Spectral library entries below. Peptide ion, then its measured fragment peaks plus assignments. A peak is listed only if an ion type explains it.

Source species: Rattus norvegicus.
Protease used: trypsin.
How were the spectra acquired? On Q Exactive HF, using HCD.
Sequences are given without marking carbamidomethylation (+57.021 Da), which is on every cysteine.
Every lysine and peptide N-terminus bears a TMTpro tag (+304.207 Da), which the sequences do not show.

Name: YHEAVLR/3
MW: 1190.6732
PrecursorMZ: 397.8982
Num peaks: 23
136.08 480 immonium Y
143.12 57 internal-AV-CO
158.09 208 y1-NH3
171.11 95 internal-AV
173.09 51 internal-EA-CO
175.12 770 y1
201.09 161 internal-EA
239.11 66 internal-HE-CO
267.11 72 internal-HE
271.18 291 y2-NH3
288.20 138 y2
300.15 58 internal-EAV
303.17 133 b2++
305.21 417 whole tag
367.69 124 b3++
387.27 125 y3
440.28 563 a1
458.31 488 y4
468.28 999 b1
569.34 104 y5-H2O
587.35 391 y5
605.33 68 b2
724.41 114 y6
Conf.: secure, 99%

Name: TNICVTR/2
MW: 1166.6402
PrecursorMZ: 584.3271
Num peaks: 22
158.09 186 y1-NH3
175.12 999 y1
200.14 86 internal-NI-CO
228.13 131 internal-NI
232.11 156 internal-CV-CO
259.14 207 y2-NH3
260.11 78 internal-CV
276.17 161 y2
361.15 97 internal-CVT
375.23 133 y3
388.16 154 internal-NIC
406.26 139 b1
518.24 130 y4-NH3
520.31 647 b2
535.27 129 y4
605.39 187 a3
633.39 421 b3
648.35 124 y5
745.37 106 y6-NH3
762.39 117 y6
765.42 91 a4
793.42 194 b4
Conf.: secure, 99%